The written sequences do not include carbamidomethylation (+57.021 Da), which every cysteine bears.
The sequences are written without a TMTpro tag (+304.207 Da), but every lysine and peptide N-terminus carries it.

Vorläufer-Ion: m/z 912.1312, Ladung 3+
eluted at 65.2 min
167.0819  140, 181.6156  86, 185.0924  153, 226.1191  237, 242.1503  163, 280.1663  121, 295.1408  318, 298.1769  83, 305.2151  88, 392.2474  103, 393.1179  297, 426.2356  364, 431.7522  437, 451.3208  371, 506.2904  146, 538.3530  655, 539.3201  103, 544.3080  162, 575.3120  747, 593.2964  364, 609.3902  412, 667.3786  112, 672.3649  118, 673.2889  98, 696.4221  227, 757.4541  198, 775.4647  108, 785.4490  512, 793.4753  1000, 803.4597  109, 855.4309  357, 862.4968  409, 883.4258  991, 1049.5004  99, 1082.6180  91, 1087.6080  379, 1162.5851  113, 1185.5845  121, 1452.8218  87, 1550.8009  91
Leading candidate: SNS[+79.9663]PLPSIQLQPQS[+79.9663]PSASK [0.99]
Calculated mass: 2733.3637 Da; Mass error: +3.0 ppm; Matched intensity: 92%; From protein: Protocadherin 1 (Pcdh1, F7BJK1); Location: 810-828
Annotation:
167.0819: int. PS-18
185.0924: int. PS
226.1191: int. QP
242.1503: int. IQ
280.1663: int. LPS-18
298.1769: int. LPS
305.2151: intact tag
392.2474: b1
393.1179: int. PQS[+79.9663]
426.2356: int. PSIQ
431.7522: y6-98^2
451.3208: y1
506.2904: b2
538.3530: y2
539.3201: int. PSIQL
544.3080: y8-98^2
575.3120: b3-98
593.2964: y8^2
609.3902: y3
667.3786: int. PSIQLQ
672.3649: b4-98
673.2889: b3
696.4221: y4
775.4647: y5-18
785.4490: b5-98
793.4753: y5
855.4309: a5
862.4968: y6-98
883.4258: b5
1049.5004: b7-18
1082.6180: b8-98
1087.6080: y8-98
1162.5851: b8-18
1185.5845: y8

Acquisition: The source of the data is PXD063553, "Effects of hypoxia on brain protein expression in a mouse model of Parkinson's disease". Sample species: Mus musculus. Sample details: strain: C57BL/6J; material: substantia nigra; extract: phosphopeptide enrichment (Fe-NTA); method: TMTpro multiplex, Orbitrap LC-MS/MS; mixed conditions: alpha-synuclein monomer or preformed fibril injection, normoxia (21% oxygen) or hypoxia (11% oxygen). Protease used: trypsin. MS/MS fragmentation: HCD.